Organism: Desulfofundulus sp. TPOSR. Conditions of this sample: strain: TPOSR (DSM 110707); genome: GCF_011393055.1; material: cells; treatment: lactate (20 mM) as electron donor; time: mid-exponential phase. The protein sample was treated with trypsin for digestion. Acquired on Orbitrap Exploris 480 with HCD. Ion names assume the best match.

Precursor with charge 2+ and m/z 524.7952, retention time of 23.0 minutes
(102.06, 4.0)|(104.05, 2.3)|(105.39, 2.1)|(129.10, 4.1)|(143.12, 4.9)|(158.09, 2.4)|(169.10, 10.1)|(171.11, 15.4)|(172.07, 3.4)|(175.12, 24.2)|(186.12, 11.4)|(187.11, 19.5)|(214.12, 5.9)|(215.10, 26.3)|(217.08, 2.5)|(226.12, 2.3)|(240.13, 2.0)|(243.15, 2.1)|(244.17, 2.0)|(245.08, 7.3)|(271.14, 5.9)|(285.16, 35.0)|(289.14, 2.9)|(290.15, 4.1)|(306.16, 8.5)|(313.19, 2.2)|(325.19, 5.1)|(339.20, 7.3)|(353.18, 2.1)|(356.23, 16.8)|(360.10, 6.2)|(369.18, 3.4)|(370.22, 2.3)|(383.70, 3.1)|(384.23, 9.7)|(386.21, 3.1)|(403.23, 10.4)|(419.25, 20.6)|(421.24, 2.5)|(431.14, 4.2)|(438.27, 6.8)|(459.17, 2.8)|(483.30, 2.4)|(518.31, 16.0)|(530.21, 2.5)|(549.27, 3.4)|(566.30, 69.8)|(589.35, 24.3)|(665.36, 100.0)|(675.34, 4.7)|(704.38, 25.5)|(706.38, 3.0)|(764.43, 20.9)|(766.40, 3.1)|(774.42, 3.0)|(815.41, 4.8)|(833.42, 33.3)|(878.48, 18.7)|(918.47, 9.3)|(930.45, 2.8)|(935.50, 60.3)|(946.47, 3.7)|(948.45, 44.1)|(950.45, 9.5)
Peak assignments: 175.12 y1 +R; 290.15 y2 +D; 403.23 y3 +I; 566.30 y4 +Y; 665.36 y5 +V; 764.43 y6 +V; 878.48 y7 +N; 935.50 y8 +G; 171.11 b2 +IG; 285.16 b3 +N; 384.23 b4 +V; 483.30 b5 +V; 158.09 y1-NH3; 386.21 y3-NH3; 549.27 y4-NH3; 918.47 y8-NH3; 143.12 a2; 356.23 a4; 172.07 internal-GN; 186.12 internal-NV-CO; 214.12 internal-NV; 271.14 internal-GNV; 313.19 internal-NVV
Peptide call: IGNVVYIDR
Reliability: firm, 99%
Molecular formula: C47H77N13O14
Error: +4.3 ppm
Share of listed intensity explained: 56%
Bond coverage: 8 of 8
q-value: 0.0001
From protein: UDP-N-acetylglucosamine 1-carboxyvinyltransferase (murA, A0A1M6D9B2)
Position in protein: 391-399
Measured neutral mass: 1047.576 Da
Residues whose order the peaks leave open: none